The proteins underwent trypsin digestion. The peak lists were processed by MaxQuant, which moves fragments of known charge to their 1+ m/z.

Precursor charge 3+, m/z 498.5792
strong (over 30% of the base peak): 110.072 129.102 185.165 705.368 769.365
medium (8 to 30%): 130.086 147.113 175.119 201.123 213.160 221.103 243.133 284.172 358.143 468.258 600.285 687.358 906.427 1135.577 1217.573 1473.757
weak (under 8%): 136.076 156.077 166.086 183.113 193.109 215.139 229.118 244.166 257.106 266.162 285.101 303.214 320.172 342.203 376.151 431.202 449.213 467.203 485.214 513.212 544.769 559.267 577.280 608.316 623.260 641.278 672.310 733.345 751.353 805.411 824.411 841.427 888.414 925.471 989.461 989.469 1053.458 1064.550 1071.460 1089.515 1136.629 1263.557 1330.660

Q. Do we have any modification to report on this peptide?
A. Yes, report oxidation on M5 and oxidation on M9.

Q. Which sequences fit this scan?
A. VIEVM[Oxidation]HPGM[Oxidation]PSHK
Posterior probability: 0.99
Not ruled out: none in contention

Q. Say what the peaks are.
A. 147.113 -> y1 +K | 284.172 -> y2 +H | 468.258 -> y4 +PS | 672.310 -> y6 +GM[Oxidation] | 769.365 -> y7 +P | 906.427 -> y8 +H | 1053.458 -> y9 +M[Oxidation] | 213.160 -> b2 +VI | 342.203 -> b3 +E | 129.102 -> y1-H2O | 130.086 -> y1-NH3 | 266.162 -> y2-H2O | 608.316 -> y6-CH4SO | 705.368 -> y7-CH4SO | 751.353 -> y7-H2O | 888.414 -> y8-H2O | 989.461 -> y9-CH4SO | 1217.573 -> y11-CH4SO | 1263.557 -> y11-H2O | 1330.660 -> y12-CH4SO | 185.165 -> a2 | 201.123 -> internal EV-CO | 215.139 -> internal IE-CO | 229.118 -> internal EV | 243.133 -> internal IE | 257.106 -> internal M[Oxidation]H-CO | 285.101 -> internal M[Oxidation]H | 358.143 -> internal EVM[Oxidation]-H2O | 376.151 -> internal EVM[Oxidation] | 513.212 -> internal EVM[Oxidation]H | 623.260 -> internal PGM[Oxidation]PSH | 110.072 -> imm(H)

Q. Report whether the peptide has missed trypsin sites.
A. No missed sites.

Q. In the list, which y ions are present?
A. y1, y2, y4, y6, y7, y8 and y9.